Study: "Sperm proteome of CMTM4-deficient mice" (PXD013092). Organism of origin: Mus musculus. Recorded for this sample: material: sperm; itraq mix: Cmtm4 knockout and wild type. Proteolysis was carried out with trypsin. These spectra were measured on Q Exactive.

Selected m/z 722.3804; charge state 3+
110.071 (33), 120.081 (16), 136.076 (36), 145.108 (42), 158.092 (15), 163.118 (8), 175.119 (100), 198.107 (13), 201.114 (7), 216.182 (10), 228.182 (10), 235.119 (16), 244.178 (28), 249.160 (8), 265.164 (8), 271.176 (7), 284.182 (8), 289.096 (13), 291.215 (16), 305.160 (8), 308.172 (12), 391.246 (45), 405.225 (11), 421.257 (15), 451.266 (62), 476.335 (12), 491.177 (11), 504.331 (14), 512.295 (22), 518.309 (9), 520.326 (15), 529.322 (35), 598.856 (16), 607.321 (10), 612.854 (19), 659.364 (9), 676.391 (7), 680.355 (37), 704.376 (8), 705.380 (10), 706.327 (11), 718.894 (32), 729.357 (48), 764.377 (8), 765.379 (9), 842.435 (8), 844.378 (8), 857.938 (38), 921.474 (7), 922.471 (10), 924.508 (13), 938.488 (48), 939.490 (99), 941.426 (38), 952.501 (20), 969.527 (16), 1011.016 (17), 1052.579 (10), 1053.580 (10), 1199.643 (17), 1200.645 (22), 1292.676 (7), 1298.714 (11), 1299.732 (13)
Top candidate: [+144.1021]-RLDFFEK[+144.1021]PDYDYLR
Assignment confidence: 99%
PTMs: an iTRAQ 4-plex tag on the N-terminus and an iTRAQ 4-plex tag on K7; Elemental formula: C96[13C]6H149N23[15N]2O27; Calculated mass: 2164.1197 Da; Precursor error: -0.1 ppm; Intensity explained: 43%; Bond coverage: 8 of 13; Observed mass: 2164.119 Da
Interpreted peaks:
ion	m/z
y1	175.119
y3	451.266
y5	729.357
whole tag	145.108
b11++	857.938
imm. Y	136.076
b3	529.322
b9++	718.894
b3-NH3	512.295
b6	952.501
b7++	612.854
imm. F	120.081
y1-NH3	158.092
a6	924.508
internal PDYD	491.177
y8++	607.321
b4-NH3	659.364
b3++	265.164
y6	844.378
y2-NH3	271.176
b4	676.391